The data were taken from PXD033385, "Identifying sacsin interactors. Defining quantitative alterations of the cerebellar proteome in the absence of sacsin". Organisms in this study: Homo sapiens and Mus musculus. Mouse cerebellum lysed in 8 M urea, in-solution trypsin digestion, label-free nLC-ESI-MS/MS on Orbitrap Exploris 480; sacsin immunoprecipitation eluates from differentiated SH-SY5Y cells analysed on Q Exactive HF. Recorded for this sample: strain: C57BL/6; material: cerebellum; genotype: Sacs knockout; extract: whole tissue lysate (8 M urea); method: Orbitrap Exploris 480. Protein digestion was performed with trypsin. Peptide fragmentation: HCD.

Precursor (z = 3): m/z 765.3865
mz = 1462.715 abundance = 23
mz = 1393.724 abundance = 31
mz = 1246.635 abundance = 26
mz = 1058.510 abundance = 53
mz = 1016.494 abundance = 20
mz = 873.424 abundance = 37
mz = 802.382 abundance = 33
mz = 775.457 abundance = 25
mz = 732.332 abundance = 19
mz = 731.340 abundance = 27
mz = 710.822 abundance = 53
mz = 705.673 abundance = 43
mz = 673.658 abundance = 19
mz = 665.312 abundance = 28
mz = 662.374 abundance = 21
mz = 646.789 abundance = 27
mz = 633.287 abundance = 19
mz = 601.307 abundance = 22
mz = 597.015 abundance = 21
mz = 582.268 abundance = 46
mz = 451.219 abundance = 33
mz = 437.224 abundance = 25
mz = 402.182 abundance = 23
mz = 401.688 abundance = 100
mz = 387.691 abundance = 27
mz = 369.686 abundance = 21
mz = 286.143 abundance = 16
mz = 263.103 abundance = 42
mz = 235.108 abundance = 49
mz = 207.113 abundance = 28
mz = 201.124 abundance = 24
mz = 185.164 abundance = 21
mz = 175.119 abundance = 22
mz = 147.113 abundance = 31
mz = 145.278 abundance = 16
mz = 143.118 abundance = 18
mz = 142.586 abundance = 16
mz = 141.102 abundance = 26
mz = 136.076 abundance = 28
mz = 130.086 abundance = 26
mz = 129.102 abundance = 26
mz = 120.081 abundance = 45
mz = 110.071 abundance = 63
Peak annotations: 110.071 imm H, 120.081 imm F, 129.102 y1-H2O+, 130.086 y1-NH3+, 147.113 y1+, 201.124 internal SL, 235.108 internal FD-CO, 263.103 internal FD, 401.688 b6++, 451.219 b3+, 582.268 b9++, 601.307 b5-CH4SO+, 646.789 b10++, 662.374 y6+, 665.312 b5+, 710.822 b11++, 775.457 y7+, 1016.494 b17-NH3++, 1393.724 y12+
Peptide call: M(ox)RFVDHVFDEQVIDSLTVK [very strong, 99%]
Calculated monoisotopic mass: 2293.1413 Da
Error: -1.6 ppm
Share of listed intensity explained: 54%
Bonds covered: 10 of 18
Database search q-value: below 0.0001
Neutral mass: 2293.138 Da
Residues whose order the peaks leave open: M1-F3, V4-D5, F8-D9, D14-V18